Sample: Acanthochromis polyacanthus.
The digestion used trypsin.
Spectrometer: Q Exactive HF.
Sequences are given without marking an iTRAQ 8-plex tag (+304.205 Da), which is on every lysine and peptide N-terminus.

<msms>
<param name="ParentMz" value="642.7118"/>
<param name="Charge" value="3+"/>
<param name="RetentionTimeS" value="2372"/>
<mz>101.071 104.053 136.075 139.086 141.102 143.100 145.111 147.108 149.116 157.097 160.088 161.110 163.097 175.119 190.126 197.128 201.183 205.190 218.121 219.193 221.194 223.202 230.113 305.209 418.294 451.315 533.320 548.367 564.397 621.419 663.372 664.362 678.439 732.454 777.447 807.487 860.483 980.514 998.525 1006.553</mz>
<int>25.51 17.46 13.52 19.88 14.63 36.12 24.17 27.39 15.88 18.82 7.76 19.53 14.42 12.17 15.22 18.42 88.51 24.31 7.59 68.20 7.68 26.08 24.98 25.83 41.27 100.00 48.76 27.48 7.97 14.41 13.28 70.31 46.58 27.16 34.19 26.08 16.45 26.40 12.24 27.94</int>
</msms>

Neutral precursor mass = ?
Applying (m/z − 1.00728) × 3 yields 1925.114 Da.

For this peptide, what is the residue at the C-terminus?
Lysine, written K.

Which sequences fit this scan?
* LDMLTQLEGGLK	99%

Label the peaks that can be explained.
immonium Q = 101.071, immonium M = 104.053, internal TQ = 230.113, cleaved tag = 305.209, b1+ = 418.294, y1+ = 451.315, b2+ = 533.320, y2+ = 564.397, y3+ = 621.419, b3+ = 664.362, y4+ = 678.439, b4+ = 777.447, y5+ = 807.487, b5-H2O+ = 860.483, b6+ = 1006.553

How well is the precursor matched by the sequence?
From the calculated m/z, 642.7112, an error of +1.0 ppm follows.